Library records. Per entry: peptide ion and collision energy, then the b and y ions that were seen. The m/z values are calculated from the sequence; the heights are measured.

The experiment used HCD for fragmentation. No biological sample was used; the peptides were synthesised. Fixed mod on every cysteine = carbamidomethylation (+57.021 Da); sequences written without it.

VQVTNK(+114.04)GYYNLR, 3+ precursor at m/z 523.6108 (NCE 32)
785.394 100 y6
565.309 51 y4
228.134 43 b2
728.373 32 y5
175.119 22 y1
402.246 21 y3
514.270 20 y7^2+
1027.532 14 y7
571.291 13 y8^2+
621.815 12 y9^2+
671.349 10 y10^2+
1141.575 10 y8
288.203 9 y2
1242.623 7 y9
327.203 6 b3
697.857 3 b11^2+

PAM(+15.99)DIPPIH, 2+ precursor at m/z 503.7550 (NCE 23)
463.266 100 y4
156.077 88 y1
544.244 67 b5
851.433 36 b8
431.159 27 b4
838.413 22 y7
169.097 16 b2
316.133 16 b3
691.377 16 y6
576.350 13 y5
419.710 11 y7^2+
455.229 10 y8^2+
909.450 9 y8
366.214 7 y3
641.296 7 b6
738.349 6 b7
269.161 3 y2

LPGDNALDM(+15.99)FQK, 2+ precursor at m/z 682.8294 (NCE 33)
626.287 100 y11^2+
1154.515 25 y10
684.302 16 y5
797.386 16 y6
569.275 15 y4
147.113 11 y1
211.144 8 b2
568.273 8 b6
868.423 8 y7
982.466 8 y8
796.384 7 b8
422.240 6 y3
275.171 5 y2
383.193 5 b4
1097.493 5 y9
1251.567 5 y11
943.419 3 b9
268.166 2 b3
497.235 2 b5
681.357 2 b7

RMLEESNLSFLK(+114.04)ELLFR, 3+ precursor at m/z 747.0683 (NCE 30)
919.536 100 y6
677.398 82 y5
860.393 76 b7
322.187 57 y2
1032.620 55 y7
1060.509 49 b9
435.271 43 y3
1179.688 42 y8
516.814 37 y7^2+
1207.578 36 b10
590.348 34 y8^2+
460.272 32 y6^2+
1266.720 32 y9
1320.662 32 b11
548.355 31 y4
973.477 29 b8
175.119 25 y1
530.758 22 b9^2+
487.242 15 b8^2+
659.318 15 b5
633.864 12 y9^2+
846.425 12 b13^2+
530.276 10 b4
902.967 10 b14^2+
959.509 10 b15^2+
781.903 9 b12^2+
430.700 8 b7^2+
201.120 6 b3^2+
690.406 6 y10^2+
401.233 4 b3

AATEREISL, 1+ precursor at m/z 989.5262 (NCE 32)
617.362 100 y5
529.273 80 b5
658.315 68 b6
858.432 48 b8
771.400 32 b7
244.129 28 b3
373.172 20 b4
746.404 12 y6
143.081 8 b2
847.452 8 y7

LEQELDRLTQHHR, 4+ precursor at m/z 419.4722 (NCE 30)
652.845 100 y10^2+
588.323 72 y9^2+
175.119 59 y1
531.781 48 y8^2+
449.237 39 y3
312.178 33 y2
474.268 33 y7^2+
577.295 20 y4
225.122 19 y3^2+
243.134 17 b2
392.551 16 y9^3+
678.343 12 y5
316.514 9 y7^3+
716.874 9 y11^2+
156.593 6 y2^2+
339.675 6 y5^2+
435.565 6 y10^3+
396.217 4 y6^2+
478.252 4 y11^3+
791.427 4 y6
354.857 3 y8^3+
521.266 3 y12^3+
289.151 1 y4^2+
371.193 1 b3

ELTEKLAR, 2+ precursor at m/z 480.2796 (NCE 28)
717.425 100 y6
359.216 68 y6^2+
487.335 47 y4
616.378 34 y5
415.758 28 y7^2+
175.119 18 y1
246.156 18 y2
243.134 17 b2
344.182 4 b3
830.509 4 y7

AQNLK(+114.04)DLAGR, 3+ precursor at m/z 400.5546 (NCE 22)
531.289 100 y5
303.178 87 y3
500.780 45 y8^2+
200.103 36 b2
416.262 33 y4
387.217 29 y6^2+
443.759 24 y7^2+
232.140 23 y2
427.230 21 b4
314.146 18 b3
773.426 12 y6
784.395 11 b6
335.188 8 b5^2+
392.701 8 b6^2+
208.634 6 y4^2+
175.119 4 y1
564.810 4 y9^2+
669.368 4 b5
449.243 3 b7^2+
152.092 2 y3^2+
266.148 1 y5^2+
513.272 1 b9^2+

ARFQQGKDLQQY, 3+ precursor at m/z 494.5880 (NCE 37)
182.081 100 y1
466.241 97 b8^2+
503.272 83 b4
688.353 61 b6
631.331 51 b5
522.783 46 b9^2+
228.146 36 b2
931.474 34 b8
375.214 23 b3
586.812 18 b10^2+
816.448 18 b7
252.140 10 b4^2+
310.140 5 y2
1044.558 5 b9
408.727 4 b7^2+
344.680 2 b6^2+

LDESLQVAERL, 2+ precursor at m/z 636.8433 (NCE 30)
715.410 100 y6
229.118 93 b2
488.283 77 y4
587.351 69 y5
915.526 54 y8
1044.568 47 y9
828.494 40 y7
1159.595 36 y10
358.161 27 b3
445.193 23 b4
288.203 20 y2
580.301 17 y10^2+
417.246 16 y3
558.277 9 b5

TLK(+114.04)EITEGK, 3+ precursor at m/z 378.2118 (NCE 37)
204.134 100 y2
434.225 54 y4
147.113 25 y1
215.139 22 b2
333.177 22 y3
547.309 18 y5
676.351 16 y6
457.277 11 b3